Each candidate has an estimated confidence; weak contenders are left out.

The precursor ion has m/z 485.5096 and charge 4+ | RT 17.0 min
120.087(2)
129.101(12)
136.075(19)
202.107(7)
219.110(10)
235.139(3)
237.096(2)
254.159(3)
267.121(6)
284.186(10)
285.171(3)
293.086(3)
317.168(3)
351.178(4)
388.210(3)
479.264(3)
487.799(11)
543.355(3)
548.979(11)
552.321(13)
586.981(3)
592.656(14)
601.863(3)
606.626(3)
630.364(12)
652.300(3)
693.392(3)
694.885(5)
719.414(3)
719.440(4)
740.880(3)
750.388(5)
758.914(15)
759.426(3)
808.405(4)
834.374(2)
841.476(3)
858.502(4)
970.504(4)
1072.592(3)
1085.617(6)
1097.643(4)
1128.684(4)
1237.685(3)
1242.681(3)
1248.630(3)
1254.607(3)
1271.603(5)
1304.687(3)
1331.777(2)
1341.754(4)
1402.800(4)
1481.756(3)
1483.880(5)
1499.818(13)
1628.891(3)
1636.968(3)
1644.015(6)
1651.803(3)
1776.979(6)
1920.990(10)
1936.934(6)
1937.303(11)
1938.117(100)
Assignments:
* 719.414 = y6+
* 487.799 = y8++ +VR
* 552.321 = y9++ +E
* 601.863 = y10++ +V
* 630.364 = y11++ +G
* 694.885 = y12++ +E
* 758.914 = y13++ +Q
* 548.979 = y14+++ +K
* 592.656 = y15+++ +M
* 858.502 = y7-NH3+
* 1085.617 = y9-H2O+
* 1242.681 = y11-NH3+
* 267.121 = a2+
* 136.075 = Imm-Y
* 759.426 = y13++ 13C
Sequence: YMKQEGVEVRVARIFN
Conf.: 99%
PTMs: none
Chemical formula: C86H139N25O24S
Precursor error: -2.7 ppm
Explained intensity: 29%
Bonds covered: 9 of 15
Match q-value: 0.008
Source protein: UDP-glucuronic acid decarboxylase 1 (UXS1, Q8NBZ7)
Position in protein: 245-260
Protein's organism: Homo sapiens
Order not fixed by the main ion series: V9-R10, V11-N16

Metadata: The biological material was derived from Homo sapiens. The peptides under study were measured in the absence of a protease digestion step. The instrument in this experiment was TripleTOF 5600.